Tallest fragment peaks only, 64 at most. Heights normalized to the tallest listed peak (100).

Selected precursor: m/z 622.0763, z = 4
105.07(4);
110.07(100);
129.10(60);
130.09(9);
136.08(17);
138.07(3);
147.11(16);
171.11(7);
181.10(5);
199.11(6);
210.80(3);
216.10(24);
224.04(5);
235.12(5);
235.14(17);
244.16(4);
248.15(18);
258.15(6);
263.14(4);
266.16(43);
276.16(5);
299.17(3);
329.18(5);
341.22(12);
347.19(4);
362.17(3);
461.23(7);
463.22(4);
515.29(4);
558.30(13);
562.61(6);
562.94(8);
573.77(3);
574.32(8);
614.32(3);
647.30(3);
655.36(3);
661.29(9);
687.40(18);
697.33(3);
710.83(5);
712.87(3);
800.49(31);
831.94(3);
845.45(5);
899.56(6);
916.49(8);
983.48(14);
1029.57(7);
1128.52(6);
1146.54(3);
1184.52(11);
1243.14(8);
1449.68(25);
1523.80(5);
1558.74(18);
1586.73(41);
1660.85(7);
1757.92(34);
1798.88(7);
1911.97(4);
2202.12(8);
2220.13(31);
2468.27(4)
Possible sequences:
* HKPTYTPHVDTGDHVIIINAEK (firm, 99%)
Elemental formula: C111H173N31O34; Share of listed intensity explained: 77%; Bond coverage: 15 of 21; Taxon: Bacillus subtilis; Observed mass: 2484.276 Da; Residues the ladder does not order: H1-K2, P3-T6, T11-D13
Fragment annotation:
105.07(4) [unassigned];
110.07(100) [Imm-H];
129.10(60) [y1-H2O];
130.09(9) [y1-NH3];
136.08(17) [Imm-Y];
138.07(3) [unassigned];
147.11(16) [y1];
171.11(7) [PT-CO internal];
181.10(5) [PT-H2O internal];
199.11(6) [PT internal];
210.80(3) [unassigned];
216.10(24) [unassigned];
224.04(5) [unassigned];
235.12(5) [PH internal];
235.14(17) [unassigned];
244.16(4) [unassigned];
248.15(18) [b2-H2O];
258.15(6) [y2-H2O];
263.14(4) [unassigned];
266.16(43) [b2];
276.16(5) [y2];
299.17(3) [INA internal];
329.18(5) [y3-H2O];
341.22(12) [IIN internal];
347.19(4) [y3];
362.17(3) [PTY internal];
461.23(7) [y4];
463.22(4) [PTYT internal];
515.29(4) [unassigned];
558.30(13) [unassigned];
562.61(6) [b15^3+];
562.94(8) [unassigned];
573.77(3) [unassigned];
574.32(8) [y5];
614.32(3) [unassigned];
647.30(3) [unassigned];
655.36(3) [y12^2+];
661.29(9) [unassigned];
687.40(18) [y6];
697.33(3) [PTYTPH internal];
710.83(5) [unassigned];
712.87(3) [y13^2+];
800.49(31) [y7];
831.94(3) [unassigned];
845.45(5) [unassigned];
899.56(6) [y8];
916.49(8) [unassigned];
983.48(14) [unassigned];
1029.57(7) [unassigned];
1128.52(6) [unassigned];
1146.54(3) [unassigned];
1184.52(11) [unassigned];
1243.14(8) [precursor^2+];
1449.68(25) [b13];
1523.80(5) [y14];
1558.74(18) [a14];
1586.73(41) [b14];
1660.85(7) [y15];
1757.92(34) [y16];
1798.88(7) [b16];
1911.97(4) [b17];
2202.12(8) [y20-H2O];
2220.13(31) [y20];
2468.27(4) [unassigned]

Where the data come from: Sample source (organism): Bacillus subtilis subsp. subtilis str. 168. Sample details: strain: 168. Digestion was done with trypsin. The measurements were made on Q Exactive.